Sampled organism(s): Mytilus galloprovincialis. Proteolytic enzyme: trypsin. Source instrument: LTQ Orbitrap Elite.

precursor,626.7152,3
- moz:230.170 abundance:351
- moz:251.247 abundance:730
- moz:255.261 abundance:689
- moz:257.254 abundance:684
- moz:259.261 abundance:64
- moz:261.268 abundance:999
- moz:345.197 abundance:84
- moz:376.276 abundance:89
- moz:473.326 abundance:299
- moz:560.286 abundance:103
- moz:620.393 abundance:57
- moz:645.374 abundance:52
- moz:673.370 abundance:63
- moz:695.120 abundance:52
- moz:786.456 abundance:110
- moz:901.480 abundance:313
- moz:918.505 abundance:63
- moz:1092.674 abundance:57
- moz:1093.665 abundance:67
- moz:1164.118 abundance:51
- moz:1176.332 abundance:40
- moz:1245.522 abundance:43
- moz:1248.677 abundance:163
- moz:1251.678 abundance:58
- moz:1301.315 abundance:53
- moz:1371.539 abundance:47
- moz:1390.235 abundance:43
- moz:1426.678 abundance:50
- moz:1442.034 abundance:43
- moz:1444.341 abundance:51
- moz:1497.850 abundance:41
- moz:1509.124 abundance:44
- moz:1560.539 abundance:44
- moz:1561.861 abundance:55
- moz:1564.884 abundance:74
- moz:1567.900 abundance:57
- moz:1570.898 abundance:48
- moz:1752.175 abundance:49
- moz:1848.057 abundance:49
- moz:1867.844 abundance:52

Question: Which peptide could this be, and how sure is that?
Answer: (+229.16)-DTNLLDK(+229.16)FPK(+229.16)
ID confidence: firm, 99%

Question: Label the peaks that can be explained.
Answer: whole tag = 230.170; b1 = 345.197; y1 = 376.276; y2 = 473.326; b3 = 560.286; y3 = 620.393; a4 = 645.374; b4 = 673.370; b5 = 786.456; b6 = 901.480; y5 = 1092.674

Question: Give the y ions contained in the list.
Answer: y1, y2, y3 and y5.

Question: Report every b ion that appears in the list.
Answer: b1, b3, b4, b5 and b6.

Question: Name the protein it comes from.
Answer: Prostaglandin-H2 D-isomerase / glutathione transferase (MGAL_10B019345, A0A8B6GEG5), residues 170 to 179.